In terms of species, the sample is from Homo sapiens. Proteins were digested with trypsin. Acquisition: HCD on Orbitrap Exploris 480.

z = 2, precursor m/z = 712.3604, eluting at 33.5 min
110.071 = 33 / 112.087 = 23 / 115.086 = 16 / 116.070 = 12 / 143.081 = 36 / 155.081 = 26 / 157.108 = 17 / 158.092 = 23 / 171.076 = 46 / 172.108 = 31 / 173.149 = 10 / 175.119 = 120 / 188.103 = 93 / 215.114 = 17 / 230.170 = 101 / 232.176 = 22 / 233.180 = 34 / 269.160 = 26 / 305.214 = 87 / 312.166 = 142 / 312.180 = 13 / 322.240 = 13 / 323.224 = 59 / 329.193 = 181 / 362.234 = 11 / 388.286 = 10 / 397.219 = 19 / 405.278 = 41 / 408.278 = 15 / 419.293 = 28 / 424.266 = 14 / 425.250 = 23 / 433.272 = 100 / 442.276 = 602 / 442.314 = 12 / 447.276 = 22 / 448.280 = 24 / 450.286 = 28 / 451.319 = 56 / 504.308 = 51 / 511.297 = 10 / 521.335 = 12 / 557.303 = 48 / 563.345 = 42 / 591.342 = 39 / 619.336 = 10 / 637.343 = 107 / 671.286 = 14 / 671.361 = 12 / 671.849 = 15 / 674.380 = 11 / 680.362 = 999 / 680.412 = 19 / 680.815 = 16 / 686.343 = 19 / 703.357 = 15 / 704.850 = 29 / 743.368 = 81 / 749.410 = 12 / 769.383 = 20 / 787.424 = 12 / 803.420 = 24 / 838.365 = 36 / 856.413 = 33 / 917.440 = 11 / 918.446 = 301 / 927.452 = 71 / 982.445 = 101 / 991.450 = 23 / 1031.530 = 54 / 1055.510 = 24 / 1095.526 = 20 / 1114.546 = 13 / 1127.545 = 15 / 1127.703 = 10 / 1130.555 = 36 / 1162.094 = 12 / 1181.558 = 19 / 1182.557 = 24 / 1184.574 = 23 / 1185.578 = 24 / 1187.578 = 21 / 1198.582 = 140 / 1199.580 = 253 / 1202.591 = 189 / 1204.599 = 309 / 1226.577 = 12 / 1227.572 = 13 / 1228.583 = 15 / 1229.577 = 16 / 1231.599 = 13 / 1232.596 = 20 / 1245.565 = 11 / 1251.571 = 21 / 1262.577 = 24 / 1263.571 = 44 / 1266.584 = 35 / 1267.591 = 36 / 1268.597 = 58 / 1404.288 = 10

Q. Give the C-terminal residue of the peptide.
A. R (arginine).

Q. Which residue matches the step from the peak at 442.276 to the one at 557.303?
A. The match is aspartate (D): gap 115.027, residue mass 115.027.

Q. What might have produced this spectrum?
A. (+304.21)-QASM(+15.99)EDIPGR
ID confidence: 0.99

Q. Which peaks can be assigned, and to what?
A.
prec-CH4SO^2 680.362
y4 442.276
b6-CH4SO 918.446
y3 329.193
y3-NH3 312.166
y1 175.119
b6 982.445
b1 433.272
cleaved tag 305.214
y9-CH4SO 927.452
b7-CH4SO 1031.530
b2 504.308
y5 557.303
a3 563.345
a1 405.278
b3 591.342
y8-CH4SO 856.413
b5-CH4SO 803.420
y9 991.450
y1-NH3 158.092
immonium R-NH3 112.087
y4-NH3 425.250
b7 1095.526
y7-CH4SO 769.383
y6 686.343
y1-H2O 157.108
y2-NH3 215.114
prec-H2O^2 703.357
y4-H2O 424.266
b9-H2O 1231.599
b4-CH4SO 674.380

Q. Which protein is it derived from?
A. Latexin (LXN, Q9BS40), residues 39 to 48.

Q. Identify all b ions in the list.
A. b1, b2, b3, b6 and b7.

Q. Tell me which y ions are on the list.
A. y1, y3, y4, y5, y6 and y9.

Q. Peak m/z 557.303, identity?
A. m/z 557.303: y5, the last 5 residues (DIPGR), charge 1+.